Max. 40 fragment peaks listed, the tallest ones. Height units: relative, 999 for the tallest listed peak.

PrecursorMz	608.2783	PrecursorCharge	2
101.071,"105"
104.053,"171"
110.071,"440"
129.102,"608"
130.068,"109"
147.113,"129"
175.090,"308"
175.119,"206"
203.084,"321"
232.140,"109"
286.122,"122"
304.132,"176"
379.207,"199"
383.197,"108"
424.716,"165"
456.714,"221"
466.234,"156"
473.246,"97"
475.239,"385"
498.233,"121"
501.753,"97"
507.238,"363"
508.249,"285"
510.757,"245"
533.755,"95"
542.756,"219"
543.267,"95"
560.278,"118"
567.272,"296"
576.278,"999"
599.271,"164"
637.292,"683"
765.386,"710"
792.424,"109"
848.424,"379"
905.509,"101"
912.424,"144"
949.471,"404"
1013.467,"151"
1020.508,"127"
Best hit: MATM(+15.99)KEEFGR
Conf.: 99%
PTMs: oxidation on M4 | Formula: C50H82N14O17S2 | Theoretical neutral mass: 1214.5424 Da | Mass error: -0.3 ppm | Organism: Homo sapiens | Peptide ends: one end was not made by the enzyme
Identified fragments:
* 104.053 = immonium M
* 175.090 = a2
* 175.119 = y1
* 203.084 = b2
* 232.140 = y2
* 286.122 = b3-H2O
* 304.132 = b3
* 379.207 = y3
* 383.197 = y6^2
* 424.716 = y7-CH4SO^2
* 456.714 = y7^2
* 475.239 = y8-CH4SO^2
* 498.233 = y8-H2O^2
* 507.238 = y8^2
* 508.249 = y4
* 510.757 = y9-CH4SO^2
* 533.755 = y9-H2O^2
* 542.756 = y9^2
* 576.278 = precursor-CH4SO^2
* 599.271 = precursor-H2O^2
* 637.292 = y5
* 765.386 = y6
* 848.424 = y7-CH4SO
* 912.424 = y7
* 949.471 = y8-CH4SO
* 1013.467 = y8
* 1020.508 = y9-CH4SO

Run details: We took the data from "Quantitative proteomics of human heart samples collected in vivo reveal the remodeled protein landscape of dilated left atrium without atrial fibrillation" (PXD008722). Species: Homo sapiens. Recorded for this sample: material: right atrium biopsy; clinical group: mitral valve regurgitation; fraction: 12. Cleaved with trypsin. Recorded with HCD fragmentation (instrument: Q Exactive).